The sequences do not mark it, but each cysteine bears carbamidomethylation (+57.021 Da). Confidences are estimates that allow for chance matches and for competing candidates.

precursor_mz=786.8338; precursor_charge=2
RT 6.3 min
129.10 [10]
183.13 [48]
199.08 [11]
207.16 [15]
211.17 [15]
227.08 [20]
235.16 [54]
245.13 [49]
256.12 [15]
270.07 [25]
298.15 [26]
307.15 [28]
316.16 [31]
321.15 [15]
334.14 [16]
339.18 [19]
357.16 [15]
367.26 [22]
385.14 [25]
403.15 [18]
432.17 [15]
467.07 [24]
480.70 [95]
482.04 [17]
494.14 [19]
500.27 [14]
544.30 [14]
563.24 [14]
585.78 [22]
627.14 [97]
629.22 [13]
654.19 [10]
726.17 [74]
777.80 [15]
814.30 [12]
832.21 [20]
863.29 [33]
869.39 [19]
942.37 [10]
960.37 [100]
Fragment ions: {"307.15": "y2", "467.07": "y3", "627.14": "y4", "726.17": "y5", "863.29": "y6", "432.17": "y6(2+)", "960.37": "y7", "480.70": "y7(2+)", "585.78": "y9(2+)", "629.22": "y10(2+)", "245.13": "b2", "316.16": "b3", "403.15": "b4", "500.27": "b5", "129.10": "y1-H2O", "942.37": "y7-H2O", "227.08": "b2-H2O", "298.15": "b3-H2O", "385.14": "b4-H2O", "777.80": "p-H2O(2+)"}
Match: EDASPLPHVCCCK [0.99]
Formula: C63H101N19O22S3; Calculated mass: 1571.6531 Da; Cleavages seen: 10 of 12; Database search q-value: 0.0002; Observed mass: 1571.653 Da; Residues whose order the peaks leave open: E1-D2, C12-K13

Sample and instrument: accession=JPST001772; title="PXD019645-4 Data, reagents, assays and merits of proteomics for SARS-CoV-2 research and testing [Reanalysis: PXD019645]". Digested with trypsin. MS/MS acquired on Orbitrap Fusion Lumos. MS2 resolution: low (0.5 m/z tolerance).